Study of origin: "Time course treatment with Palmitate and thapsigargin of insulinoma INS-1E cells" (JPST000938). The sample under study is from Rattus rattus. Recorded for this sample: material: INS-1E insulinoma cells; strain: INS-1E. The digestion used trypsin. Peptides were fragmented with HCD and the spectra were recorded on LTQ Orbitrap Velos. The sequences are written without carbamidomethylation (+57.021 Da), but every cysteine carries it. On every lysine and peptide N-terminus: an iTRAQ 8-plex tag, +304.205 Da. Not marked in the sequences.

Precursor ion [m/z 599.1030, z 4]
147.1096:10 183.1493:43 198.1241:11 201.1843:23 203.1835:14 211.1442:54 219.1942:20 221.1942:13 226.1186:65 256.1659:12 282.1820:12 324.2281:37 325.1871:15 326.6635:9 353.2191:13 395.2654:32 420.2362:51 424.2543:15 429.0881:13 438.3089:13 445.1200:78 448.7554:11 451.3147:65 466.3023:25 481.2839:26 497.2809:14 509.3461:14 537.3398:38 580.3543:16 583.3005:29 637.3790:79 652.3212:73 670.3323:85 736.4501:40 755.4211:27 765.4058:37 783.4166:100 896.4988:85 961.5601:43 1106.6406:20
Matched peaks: y1 +K (451.3147), y2 +E (580.3543), y3 +G (637.3790), y4 +V (736.4501), y6 +PQ (961.5601), y6++ (481.2839), b1 +D (420.2362), b2 +Y (583.3005), b3 +S (670.3323), b4 +L (783.4166), b5 +L (896.4988), b7 +PL (1106.6406), b3-H2O (652.3212), b4-H2O (765.4058), a4 (755.4211), internal-LP-CO (183.1493), internal-PQ-CO (198.1241), internal-LP (211.1442), internal-PQ (226.1186), internal-LAA (256.1659), internal-LLP (324.2281), internal-PQV (325.1871), internal-PLLA (395.2654), internal-PLLAA (466.3023), internal-PLLAAA (537.3398)
Candidate: DYSLLPLLAAAPQVGEK (high, 99%)
Modified residues: only the fixed ones | Elemental formula: C96[13C]14H181N25[15N]2O31 | Matched intensity: 80% | Cleavages seen: 11 of 16 | Protein: Coilin (Coil, A0ABK0LLE4) | Protein positions: 501-517 | Order not fixed by the main ion series: P6-L7, L8-A11, P12-Q13